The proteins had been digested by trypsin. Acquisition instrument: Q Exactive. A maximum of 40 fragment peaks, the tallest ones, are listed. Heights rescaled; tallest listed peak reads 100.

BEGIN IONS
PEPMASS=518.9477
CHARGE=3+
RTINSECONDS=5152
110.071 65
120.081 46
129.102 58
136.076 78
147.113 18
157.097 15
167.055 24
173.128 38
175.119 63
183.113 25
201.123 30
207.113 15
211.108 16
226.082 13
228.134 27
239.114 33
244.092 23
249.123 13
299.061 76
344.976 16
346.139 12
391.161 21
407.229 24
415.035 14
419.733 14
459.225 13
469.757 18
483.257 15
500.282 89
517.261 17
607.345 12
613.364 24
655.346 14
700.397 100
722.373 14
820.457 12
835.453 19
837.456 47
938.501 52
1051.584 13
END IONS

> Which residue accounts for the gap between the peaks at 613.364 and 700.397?
For a gap of 87.033, the match is serine (S), with residue mass 87.032.

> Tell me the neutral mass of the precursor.
It is 1553.821 Da, since (m/z − 1.00728) × 3 gives that value.

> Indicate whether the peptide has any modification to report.
None.

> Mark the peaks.
175.119 = y1 +R, 500.282 = y4 +PLD, 613.364 = y5 +L, 700.397 = y6 +S, 837.456 = y7 +H, 938.501 = y8 +T, 469.757 = y8 2+, 1051.584 = y9 +I, 228.134 = b2 +LN, 483.257 = y4-NH3, 655.346 = y11-H2O 2+, 211.108 = b2-NH3, 173.128 = int. SL-CO, 183.113 = int. SL-H2O, 201.123 = int. SL, 226.082 = int. NE-H2O, 239.114 = int. TH, 244.092 = int. NE, 391.161 = int. NEF, 110.071 = Imm-H, 120.081 = Imm-F

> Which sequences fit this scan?
LNEFITHSLPLDR - 99%

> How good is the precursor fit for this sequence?
We calculate m/z 518.9473, so the error is +0.7 ppm.

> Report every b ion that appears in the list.
b2.